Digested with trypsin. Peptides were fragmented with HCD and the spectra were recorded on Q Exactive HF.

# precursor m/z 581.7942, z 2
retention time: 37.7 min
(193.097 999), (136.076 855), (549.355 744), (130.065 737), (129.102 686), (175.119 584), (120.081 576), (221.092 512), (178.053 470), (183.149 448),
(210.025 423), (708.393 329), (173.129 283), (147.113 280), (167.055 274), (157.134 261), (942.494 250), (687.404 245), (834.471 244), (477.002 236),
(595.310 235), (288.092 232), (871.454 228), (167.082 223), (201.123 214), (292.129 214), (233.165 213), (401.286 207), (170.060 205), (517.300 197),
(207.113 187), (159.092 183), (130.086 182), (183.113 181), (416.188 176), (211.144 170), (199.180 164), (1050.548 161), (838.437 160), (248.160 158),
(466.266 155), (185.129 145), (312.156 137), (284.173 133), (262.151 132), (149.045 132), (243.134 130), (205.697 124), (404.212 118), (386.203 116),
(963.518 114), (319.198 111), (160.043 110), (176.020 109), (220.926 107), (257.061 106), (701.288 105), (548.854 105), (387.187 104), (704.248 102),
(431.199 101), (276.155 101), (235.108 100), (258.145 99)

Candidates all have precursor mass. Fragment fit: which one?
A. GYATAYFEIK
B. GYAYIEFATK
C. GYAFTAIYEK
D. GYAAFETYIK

Choose B, GYAYIEFATK.

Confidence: confident, 99%
Identified fragments: 147.113 = y1; 248.160 = y2; 319.198 = y3; 466.266 = y4; 595.310 = y5; 708.393 = y6; 871.454 = y7; 942.494 = y8; 221.092 = b2; 292.129 = b3; 129.102 = y1-H2O; 130.086 = y1-NH3; 193.097 = a2; 120.081 = F immonium; 136.076 = Y immonium
Apparently also in the isolation window: LSEFGLIQEK, 2+, precursor 582.32. Ions: 201.123 = b2; 276.155 = y2; 404.212 = y3; 517.300 = y4; 687.404 = y6; 834.471 = y7; 963.518 = y8; 1050.548 = y9